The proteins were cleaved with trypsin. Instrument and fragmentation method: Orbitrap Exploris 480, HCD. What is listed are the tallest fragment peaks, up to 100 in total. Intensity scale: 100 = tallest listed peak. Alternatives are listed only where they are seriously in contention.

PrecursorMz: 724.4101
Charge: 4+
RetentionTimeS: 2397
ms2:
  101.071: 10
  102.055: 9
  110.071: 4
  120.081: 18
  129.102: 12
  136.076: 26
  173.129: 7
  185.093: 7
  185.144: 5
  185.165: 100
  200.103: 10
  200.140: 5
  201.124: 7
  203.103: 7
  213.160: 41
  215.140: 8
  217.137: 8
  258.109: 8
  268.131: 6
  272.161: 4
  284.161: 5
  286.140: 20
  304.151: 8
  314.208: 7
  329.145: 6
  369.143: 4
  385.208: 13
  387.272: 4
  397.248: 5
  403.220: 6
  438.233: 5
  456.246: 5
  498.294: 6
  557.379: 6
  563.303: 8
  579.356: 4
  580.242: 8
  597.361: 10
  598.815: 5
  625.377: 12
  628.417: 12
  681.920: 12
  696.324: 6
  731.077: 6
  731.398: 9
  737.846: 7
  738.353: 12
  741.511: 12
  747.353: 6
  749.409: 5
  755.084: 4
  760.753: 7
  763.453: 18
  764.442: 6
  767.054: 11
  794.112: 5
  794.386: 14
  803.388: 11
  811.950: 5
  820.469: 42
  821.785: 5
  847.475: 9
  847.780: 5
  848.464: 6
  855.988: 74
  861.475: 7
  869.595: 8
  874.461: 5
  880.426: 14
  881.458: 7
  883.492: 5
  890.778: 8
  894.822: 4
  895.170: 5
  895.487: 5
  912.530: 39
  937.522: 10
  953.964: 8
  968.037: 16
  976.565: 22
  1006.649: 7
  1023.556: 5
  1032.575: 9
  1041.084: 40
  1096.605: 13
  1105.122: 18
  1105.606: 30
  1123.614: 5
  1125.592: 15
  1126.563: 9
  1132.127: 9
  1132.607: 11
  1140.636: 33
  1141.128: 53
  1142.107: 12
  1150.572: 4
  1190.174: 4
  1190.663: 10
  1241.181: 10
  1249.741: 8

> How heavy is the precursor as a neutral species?
Taking the proton mass 1.00728 off the m/z and then multiplying by 4 gives 2893.611 Da.

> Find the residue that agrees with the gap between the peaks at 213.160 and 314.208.
Difference 101.048, in line with threonine (T) (residue mass 101.048).

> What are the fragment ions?
- immonium Q, 101.07
- immonium E, 102.06
- immonium H, 110.07
- immonium Y, 136.08
- int(TV-CO), 173.13
- int(TT-H2O), 185.09
- a2, 185.17
- int(AQ), 200.10
- int(TV), 201.12
- int(TT), 203.10
- b2, 213.16
- int(IT), 215.14
- int(QE), 258.11
- int(TVA), 272.16
- int(TTT-H2O), 286.14
- int(TTT), 304.15
- b3, 314.21
- int(AQE), 329.15
- y3, 387.27
- b4-H2O, 397.25
- int(TTTV), 403.22
- b5-H2O, 498.29
- y5, 557.38
- b6-H2O, 597.36
- y11 2+, 625.38
- y6, 628.42
- y12 2+, 681.92
- y7, 741.51
- y20 3+, 760.75
- y13 2+, 763.45
- y14-NH3 2+, 811.95
- y14 2+, 820.47
- y15-NH3 2+, 847.48
- y15 2+, 855.99
- y8, 869.60
- y24 3+, 894.82
- y16 2+, 912.53
- y17-NH3 2+, 968.04
- y17 2+, 976.57
- y9, 1006.65
- y18-NH3 2+, 1032.58
- y18 2+, 1041.08
- y19-NH3 2+, 1096.61
- y19 2+, 1105.12
- b20-NH3 2+, 1125.59
- y20-NH3 2+, 1132.13
- y20 2+, 1140.64
- y20 2+ M+1, 1141.13
- y21 2+, 1190.17
- y11, 1249.74

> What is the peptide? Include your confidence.
VITTTVAQEQLANYINEHKIAGLIVR
Conf.: firm, 99%

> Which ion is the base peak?
m/z 185.165 is identified as a2, representing the first 2 residues (VI), charge 1+, minus CO.

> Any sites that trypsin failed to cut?
The peptide has 1, after K19.

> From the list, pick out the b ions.
b2 and b3.